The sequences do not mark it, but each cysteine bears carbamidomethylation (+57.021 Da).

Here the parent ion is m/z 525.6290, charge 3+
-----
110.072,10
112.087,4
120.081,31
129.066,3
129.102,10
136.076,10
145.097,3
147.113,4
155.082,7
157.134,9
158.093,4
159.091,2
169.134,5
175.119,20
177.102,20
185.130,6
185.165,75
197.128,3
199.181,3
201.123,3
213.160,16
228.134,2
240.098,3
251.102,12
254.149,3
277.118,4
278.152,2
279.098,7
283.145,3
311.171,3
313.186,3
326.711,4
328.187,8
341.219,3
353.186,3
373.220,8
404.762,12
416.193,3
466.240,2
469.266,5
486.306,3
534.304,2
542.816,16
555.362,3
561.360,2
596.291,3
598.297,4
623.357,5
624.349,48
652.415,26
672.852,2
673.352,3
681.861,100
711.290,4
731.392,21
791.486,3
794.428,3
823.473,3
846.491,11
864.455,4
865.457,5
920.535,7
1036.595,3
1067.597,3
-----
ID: LVDYFERPPLLGR
P(correct): 0.99
PTMs: none; Calculated mass: 1573.8617 Da; Error: +2.2 ppm; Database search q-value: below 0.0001; Protein's organism: Myxococcus xanthus; Measured neutral mass: 1573.865 Da; Order taken from the database: F5-E6, P9-G12
Peak annotations: 112.09 is imm(R-NH3), 120.08 is imm(F), 136.08 is imm(Y), 158.09 is y1-NH3, 175.12 is y1, 185.17 is a2, 213.16 is b2, 251.10 is internal DY-CO, 277.12 is internal FE, 279.10 is internal DY, 326.71 is y6++, 328.19 is b3, 404.76 is y7++, 534.30 is y9-NH3++, 542.82 is y9++, 555.36 is y5, 624.35 is y10++, 652.42 is y6, 672.85 is y11-H2O++, 673.35 is y11-NH3++, 681.86 is y11++, 731.39 is y12++, 791.49 is y7-NH3, 920.54 is y8-NH3, 1067.60 is y9-NH3

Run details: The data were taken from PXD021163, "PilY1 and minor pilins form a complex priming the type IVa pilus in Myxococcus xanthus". The sample was obtained from Myxococcus xanthus DK 1622. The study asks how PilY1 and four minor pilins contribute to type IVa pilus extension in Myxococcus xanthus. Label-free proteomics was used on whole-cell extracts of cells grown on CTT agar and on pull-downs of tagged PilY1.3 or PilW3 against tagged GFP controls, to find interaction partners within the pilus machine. Conditions of this sample: strain: DK1622 derivative. Protease used: trypsin. Spectra from Q Exactive.